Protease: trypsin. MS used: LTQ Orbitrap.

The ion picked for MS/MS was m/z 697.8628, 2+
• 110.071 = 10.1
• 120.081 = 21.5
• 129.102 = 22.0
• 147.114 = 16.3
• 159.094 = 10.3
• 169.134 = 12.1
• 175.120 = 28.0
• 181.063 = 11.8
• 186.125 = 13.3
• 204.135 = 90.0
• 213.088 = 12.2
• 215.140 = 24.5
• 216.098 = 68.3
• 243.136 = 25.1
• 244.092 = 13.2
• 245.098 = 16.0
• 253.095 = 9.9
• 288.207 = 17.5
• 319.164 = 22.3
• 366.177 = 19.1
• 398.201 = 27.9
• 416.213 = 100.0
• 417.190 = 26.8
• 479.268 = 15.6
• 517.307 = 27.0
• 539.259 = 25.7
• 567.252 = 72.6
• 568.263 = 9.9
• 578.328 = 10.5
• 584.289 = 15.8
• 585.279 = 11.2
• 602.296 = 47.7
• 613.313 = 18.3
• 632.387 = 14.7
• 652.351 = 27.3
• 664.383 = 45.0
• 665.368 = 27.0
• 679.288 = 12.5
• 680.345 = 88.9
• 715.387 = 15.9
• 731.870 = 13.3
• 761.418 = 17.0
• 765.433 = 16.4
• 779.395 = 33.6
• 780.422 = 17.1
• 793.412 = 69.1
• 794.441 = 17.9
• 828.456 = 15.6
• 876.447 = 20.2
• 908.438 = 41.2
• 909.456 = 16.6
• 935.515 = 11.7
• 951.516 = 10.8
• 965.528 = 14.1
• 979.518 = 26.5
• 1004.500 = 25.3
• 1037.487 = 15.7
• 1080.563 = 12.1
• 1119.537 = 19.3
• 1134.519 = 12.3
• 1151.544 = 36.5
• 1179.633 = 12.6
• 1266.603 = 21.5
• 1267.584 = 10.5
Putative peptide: SQVDHIIWPDGK
Confidence in the match: good, 90%
Other possibilities: none close
Molecular formula: C63H95N17O19
Monoisotopic mass: 1393.6990 Da
Mass error: +8.6 ppm
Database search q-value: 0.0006
Precursor neutral mass: 1393.711 Da
Order taken from the database: S1-Q2
What each peak is:
immonium H 110.071
y1-H2O 129.102
y1 147.114
immonium W 159.094
y2-H2O 186.125
y2 204.135
int(PD) 213.088
b2 216.098
int(DH) 253.095
y3 319.164
int(DHI) 366.177
y4-H2O 398.201
y4 416.213
a5 539.259
b5 567.252
y5-H2O 584.289
y5-NH3 585.279
y5 602.296
b6 680.345
y6 715.387
a7 765.433
b7 793.412
y7 828.456
a8 951.516
y8 965.528
b8 979.518
y9 1080.563
y10 1179.633